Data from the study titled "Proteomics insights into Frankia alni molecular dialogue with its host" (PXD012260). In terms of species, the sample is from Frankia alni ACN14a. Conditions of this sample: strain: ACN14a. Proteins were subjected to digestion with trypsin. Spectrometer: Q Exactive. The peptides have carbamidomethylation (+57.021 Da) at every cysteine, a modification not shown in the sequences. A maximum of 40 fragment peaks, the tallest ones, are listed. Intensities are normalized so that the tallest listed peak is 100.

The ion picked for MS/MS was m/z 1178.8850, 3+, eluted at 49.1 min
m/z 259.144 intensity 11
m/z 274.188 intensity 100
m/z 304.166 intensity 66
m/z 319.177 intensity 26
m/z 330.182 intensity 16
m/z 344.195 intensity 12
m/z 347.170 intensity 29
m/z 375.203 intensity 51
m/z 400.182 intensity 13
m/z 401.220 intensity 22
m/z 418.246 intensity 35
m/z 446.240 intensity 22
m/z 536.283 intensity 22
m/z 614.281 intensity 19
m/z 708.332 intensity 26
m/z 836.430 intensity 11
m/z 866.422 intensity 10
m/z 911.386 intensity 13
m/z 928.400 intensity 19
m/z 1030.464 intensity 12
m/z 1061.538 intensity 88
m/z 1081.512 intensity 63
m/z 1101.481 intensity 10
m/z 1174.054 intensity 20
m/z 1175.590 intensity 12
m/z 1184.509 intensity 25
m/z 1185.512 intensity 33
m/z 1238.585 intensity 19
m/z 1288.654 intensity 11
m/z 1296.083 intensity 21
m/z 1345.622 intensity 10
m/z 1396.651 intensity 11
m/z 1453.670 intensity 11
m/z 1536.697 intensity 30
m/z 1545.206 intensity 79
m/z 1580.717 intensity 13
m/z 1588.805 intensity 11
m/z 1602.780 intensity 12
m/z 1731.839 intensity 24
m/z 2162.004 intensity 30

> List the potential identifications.
GFVAAPSNTVDEGQPAFDEGEQNLPQKGDFDVR
Confidence: 99%
Next best: n/a

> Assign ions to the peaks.
274.19 → y(2)
536.28 → y(4)
708.33 → y(6)
836.43 → y(7)
1061.54 → y(9)
1288.65 → y(11)
1602.78 → y(14)
1731.84 → y(15)
866.42 → y(15)++
2162.00 → y(19)
1081.51 → y(19)++
1174.05 → y(21)++
1238.59 → y(22)++
1296.08 → y(23)++
1345.62 → y(24)++
1545.21 → y(28)++
1580.72 → y(29)++
304.17 → b(3)
375.20 → b(4)
446.24 → b(5)
1536.70 → y(28)-NH3++
1453.67 → b(15)-NH3
418.25 → a(5)
400.18 → int. PSNT
614.28 → int. PSNTVD

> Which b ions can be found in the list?
b3, b4 and b5.

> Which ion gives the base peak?
Peak at m/z 274.188, assigned y(2): the last 2 residues (VR), charge 1+.

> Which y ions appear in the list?
y2, y4, y6, y7, y9, y11, y14, y15, y19, y21, y22, y23, y24, y28 and y29.